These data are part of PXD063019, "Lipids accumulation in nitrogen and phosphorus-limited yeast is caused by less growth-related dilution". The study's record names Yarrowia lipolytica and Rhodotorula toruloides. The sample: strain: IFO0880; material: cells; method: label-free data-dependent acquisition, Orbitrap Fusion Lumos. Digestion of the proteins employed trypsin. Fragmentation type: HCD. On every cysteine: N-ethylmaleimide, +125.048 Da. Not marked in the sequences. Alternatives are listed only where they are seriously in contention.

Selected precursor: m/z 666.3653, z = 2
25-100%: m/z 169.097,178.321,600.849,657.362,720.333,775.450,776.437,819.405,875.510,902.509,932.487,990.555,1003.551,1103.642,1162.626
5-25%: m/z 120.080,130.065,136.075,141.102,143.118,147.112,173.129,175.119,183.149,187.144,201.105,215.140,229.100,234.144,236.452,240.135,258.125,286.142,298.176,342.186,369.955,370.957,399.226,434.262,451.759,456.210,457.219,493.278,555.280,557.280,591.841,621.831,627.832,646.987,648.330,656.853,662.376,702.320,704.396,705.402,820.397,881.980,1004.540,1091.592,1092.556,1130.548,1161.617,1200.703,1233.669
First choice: MPLSQLVETVSK, probability 0.99
PTMs: none
Molecular formula: C58H102N14O19S
Calculated mass: 1330.7166 Da
Share of listed intensity explained: 36%
Bonds covered: 8 of 11
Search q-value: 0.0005
Precursor neutral mass: 1330.716 Da
Order not fixed by the main ion series: S4-Q5, V7-E8, T9-V10
Peak annotations: 600.849 [y11(2+)] | 990.555 [y9] | 775.450 [y7] | 1103.642 [y10] | 657.362 [prec-H2O(2+)] | 662.376 [y6] | 342.186 [b3] | 1200.703 [y11] | 147.112 [y1] | 434.262 [y4] | 234.144 [y2] | 591.841 [y11-H2O(2+)] | 229.100 [b2] | 557.280 [b5] | 298.176 [internal PLS] | 201.105 [a2]